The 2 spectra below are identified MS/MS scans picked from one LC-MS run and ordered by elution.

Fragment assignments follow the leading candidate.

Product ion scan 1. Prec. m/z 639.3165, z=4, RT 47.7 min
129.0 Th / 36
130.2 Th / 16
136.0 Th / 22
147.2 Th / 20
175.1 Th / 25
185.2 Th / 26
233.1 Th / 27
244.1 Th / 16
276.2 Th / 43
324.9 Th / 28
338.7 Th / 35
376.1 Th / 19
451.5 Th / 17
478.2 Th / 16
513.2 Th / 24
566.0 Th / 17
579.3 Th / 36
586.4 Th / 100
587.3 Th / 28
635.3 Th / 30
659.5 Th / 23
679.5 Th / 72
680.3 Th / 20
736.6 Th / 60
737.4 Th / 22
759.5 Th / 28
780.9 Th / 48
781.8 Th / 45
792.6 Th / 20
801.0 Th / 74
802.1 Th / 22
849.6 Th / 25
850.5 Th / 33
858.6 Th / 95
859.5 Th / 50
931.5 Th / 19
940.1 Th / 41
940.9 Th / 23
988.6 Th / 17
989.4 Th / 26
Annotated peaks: 175.1 [y1]; 586.4 [y10^2+]; 679.5 [y11^2+]; 736.6 [y12^2+]; 801.0 [y13^2+]; 858.6 [y14^2+]; 940.1 [y15^2+]; 988.6 [y16^2+]; 579.3 [b5]; 338.7 [b6^2+]; 849.6 [y14-H2O^2+]; 659.5 [y16^3+ or b6-NH3]; 136.0 [Y immonium]
Rank 1: HKELAPYDENWFYTRAASTVR [fairly confident, 90%]
Calculated monoisotopic mass: 2553.2401 Da
Precursor error: -1.2 ppm
Bonds covered: 8 of 20

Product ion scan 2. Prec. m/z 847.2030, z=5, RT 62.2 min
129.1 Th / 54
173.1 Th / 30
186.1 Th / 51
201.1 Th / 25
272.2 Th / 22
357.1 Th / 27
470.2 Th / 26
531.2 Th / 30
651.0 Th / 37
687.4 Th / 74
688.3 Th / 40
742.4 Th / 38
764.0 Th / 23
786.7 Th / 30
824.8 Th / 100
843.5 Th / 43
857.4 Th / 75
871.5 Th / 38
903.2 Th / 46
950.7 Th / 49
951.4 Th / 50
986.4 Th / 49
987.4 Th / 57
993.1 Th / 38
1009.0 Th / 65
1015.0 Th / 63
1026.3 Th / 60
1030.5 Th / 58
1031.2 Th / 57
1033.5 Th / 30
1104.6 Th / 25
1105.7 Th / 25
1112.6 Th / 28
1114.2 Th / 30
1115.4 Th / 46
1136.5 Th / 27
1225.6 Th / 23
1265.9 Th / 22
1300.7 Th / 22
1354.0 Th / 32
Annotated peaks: 531.2 [y4]; 687.4 [y6]; 857.4 [y8]; 986.4 [y9]; 1115.4 [y10]; 1300.7 [y12]; 651.0 [y12^2+]; 764.0 [y14^2+]; 201.1 [b2]; 1354.0 [b24^2+]; 1225.6 [y11-H2O]; 173.1 [a2]; 688.3 [y6 13C]
Rank 1: ISSM(ox)NSAHCEHVEDEGESRYVLTDIIGKEEGIGVENLR [fairly confident, 90%]
Calculated monoisotopic mass: 4230.9798 Da
Precursor error: -0.3 ppm
Bonds covered: 8 of 37
Organism: Xenopus laevis

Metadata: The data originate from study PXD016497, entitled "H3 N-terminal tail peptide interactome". Sample organism: Xenopus laevis. The study asks why the histone variant H3.3, and in particular its serine 31, is required for Xenopus gastrulation. Biotinylated H3.3 N-terminal tail peptides (wild type, S31A, phospho-mimic S31D) were used as baits in pull-downs from interphase or mitotic Xenopus egg extracts to identify proteins attracted or repelled by the S31 change. Sample details: material: egg extract; extract: biotinylated H3.3 N-terminal tail peptide pull-down, streptavidin beads. Proteolysis was carried out with trypsin. Spectra from Orbitrap Fusion, fragmentation method HCD. MS2 resolution: low (0.5 m/z tolerance).